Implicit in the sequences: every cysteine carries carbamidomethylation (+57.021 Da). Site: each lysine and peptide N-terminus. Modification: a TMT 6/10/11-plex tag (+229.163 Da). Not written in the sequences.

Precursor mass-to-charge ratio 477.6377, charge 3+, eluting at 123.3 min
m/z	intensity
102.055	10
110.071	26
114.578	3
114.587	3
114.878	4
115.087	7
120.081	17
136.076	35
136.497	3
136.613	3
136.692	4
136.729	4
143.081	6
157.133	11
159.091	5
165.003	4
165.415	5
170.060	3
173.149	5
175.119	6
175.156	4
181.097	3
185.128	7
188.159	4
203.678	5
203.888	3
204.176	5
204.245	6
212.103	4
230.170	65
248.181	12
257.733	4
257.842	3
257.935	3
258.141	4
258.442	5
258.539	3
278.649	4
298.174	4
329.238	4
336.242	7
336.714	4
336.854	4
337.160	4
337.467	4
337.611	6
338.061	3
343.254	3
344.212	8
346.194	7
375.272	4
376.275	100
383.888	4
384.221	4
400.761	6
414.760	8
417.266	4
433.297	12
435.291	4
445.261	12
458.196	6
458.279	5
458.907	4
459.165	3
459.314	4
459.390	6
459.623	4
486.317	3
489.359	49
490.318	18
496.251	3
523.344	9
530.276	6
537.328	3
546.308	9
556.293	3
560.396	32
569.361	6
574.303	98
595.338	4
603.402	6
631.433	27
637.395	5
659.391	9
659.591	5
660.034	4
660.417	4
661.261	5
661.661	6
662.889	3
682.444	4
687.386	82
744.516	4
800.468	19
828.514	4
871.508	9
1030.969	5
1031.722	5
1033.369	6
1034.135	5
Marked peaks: 376.275 [y1], 489.359 [y2], 560.396 [y3], 631.433 [y4], 744.516 [y5], 344.212 [b1], 445.261 [b2], 574.303 [b3], 687.386 [b4], 800.468 [b5], 871.508 [b6], 556.293 [b3-H2O], 417.266 [a2], 546.308 [a3], 659.391 [a4], 115.087 [int AA-CO], 143.081 [int AA], 157.133 [int LA-CO], 185.128 [int LA], 102.055 [imm E], 230.170 [tag ion]
Likeliest peptide: NTEILAALK (0.99)
PTMs: only the fixed ones; Formula: C59[13C]8H117N13[15N]2O18; Calculated mass: 1429.8910 Da; Precursor error: +0.2 ppm; Share of listed intensity explained: 56%; Bonds covered: 8 of 8; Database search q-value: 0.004; Protein: Protein MON2 homolog (Mon2, Q80TL7); Residues: 53-61; Protein's organism: Mus musculus; Residues the ladder does not order: none

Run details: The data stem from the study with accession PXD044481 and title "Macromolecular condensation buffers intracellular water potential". Source organism: Mus musculus. Sample conditions: material: primary lung fibroblasts; tmt channels: control, hypoosmotic, hyperosmotic, low temperature, high temperature (duplicates) mixed in one run. Enzyme used for proteolysis: trypsin. Setup: Q Exactive, HCD.